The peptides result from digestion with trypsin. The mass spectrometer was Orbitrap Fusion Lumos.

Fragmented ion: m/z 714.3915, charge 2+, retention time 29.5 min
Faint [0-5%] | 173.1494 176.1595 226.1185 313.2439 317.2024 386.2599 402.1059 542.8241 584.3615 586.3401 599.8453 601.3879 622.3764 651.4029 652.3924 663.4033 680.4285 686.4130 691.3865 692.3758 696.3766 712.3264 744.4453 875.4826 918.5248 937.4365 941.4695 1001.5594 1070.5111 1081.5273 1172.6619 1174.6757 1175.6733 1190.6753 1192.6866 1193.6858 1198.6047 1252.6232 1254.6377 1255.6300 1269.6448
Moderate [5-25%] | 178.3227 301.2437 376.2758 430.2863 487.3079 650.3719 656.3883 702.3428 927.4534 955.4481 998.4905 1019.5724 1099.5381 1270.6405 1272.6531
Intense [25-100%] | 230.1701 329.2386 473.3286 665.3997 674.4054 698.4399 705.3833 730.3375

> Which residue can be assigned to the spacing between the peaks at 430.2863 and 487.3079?
The step is 57.0216; glycine (G) has residue mass 57.0215 and matches it.

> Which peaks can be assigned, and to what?
376.2758 = y1; 473.3286 = y2; 601.3879 = y3; 698.4399 = y4; 941.4695 = y5; 998.4905 = y6; 1099.5381 = y7; 329.2386 = b1; 430.2863 = b2; 487.3079 = b3; 730.3375 = b4; 955.4481 = b6; 584.3615 = y3-NH3; 680.4285 = y4-H2O; 1081.5273 = y7-H2O; 712.3264 = b4-H2O; 937.4365 = b6-H2O; 301.2437 = a1; 702.3428 = a4; 927.4534 = a6; 665.3997 = precursor-H3PO4^2; 705.3833 = precursor-H2O^2; 226.1185 = internal PQ; 402.1059 = internal TGY(ph); 230.1701 = tag ion

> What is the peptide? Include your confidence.
(tmt)-VTGY(ph)PQPK(tmt)
Confidence: 99%
Close rivals: none in contention

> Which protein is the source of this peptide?
Titin (Ttn, A2ASS6), residues 1870 to 1877.

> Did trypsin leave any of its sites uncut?
No, none.